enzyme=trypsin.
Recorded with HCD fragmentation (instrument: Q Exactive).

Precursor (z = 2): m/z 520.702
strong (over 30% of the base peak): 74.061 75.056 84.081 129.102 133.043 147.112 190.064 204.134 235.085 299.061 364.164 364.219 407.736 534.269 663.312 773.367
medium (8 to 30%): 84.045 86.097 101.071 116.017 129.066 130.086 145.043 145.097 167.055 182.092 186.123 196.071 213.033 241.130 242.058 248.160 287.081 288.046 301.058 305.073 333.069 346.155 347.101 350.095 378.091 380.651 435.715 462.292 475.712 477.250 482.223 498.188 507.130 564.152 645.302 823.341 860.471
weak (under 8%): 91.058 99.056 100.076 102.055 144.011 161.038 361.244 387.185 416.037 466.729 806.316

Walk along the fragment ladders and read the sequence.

Precursor record: m/z 520.702 | charge 2+ | neutral mass 1039.389 Da.

y-ion series, C-terminus onward, starting at 19.018 (water plus a proton):
y1 147.112: +128.094 = K
y2 204.134: +57.022 = G
y3 364.164: +160.030 = C(+57.02)
y4 477.250: +113.086 = L/I
y5 534.269: +57.019 = G
y6 663.312: +129.043 = E
y7 823.341: +160.029 = C(+57.02)
Remaining mass between the last y ion and MH+: 217.06 = C(+57.02) with the terminal +57.02

From the N-terminus, the b series, with one proton (1.007) as its origin:
b ion 378.091: +377.084 = a gap (residues unknown)
b ion 507.130: +129.039 = E
b ion 564.152: +57.022 = G

With a calculated mass of 1039.389 Da, [+57.0215]-C[+57.0215]C[+57.0215]EGIC[+57.0215]GK is the matched peptide. The steps do not tell L from I, so the letters chosen there are not shown by the ladders.

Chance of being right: 0.90
Peak annotations:
y3 364.164
y2 204.134
y5 534.269
y1 147.112
a1 190.064
y1-H2O 129.102
y6 663.312
Imm-C(cam) 133.043
Imm-K-NH3 84.081
y7 823.341
Imm-L/I 86.097
y6-H2O 645.302
y1-NH3 130.086
b4 564.152
y4 477.250
b2 378.091
y2-H2O 186.123
a2 350.095
Imm-E-H2O 84.045
internal C[+57.0215]EG 347.101
y3-H2O 346.155
b3 507.130
Imm-E 102.055
y7-NH3 806.316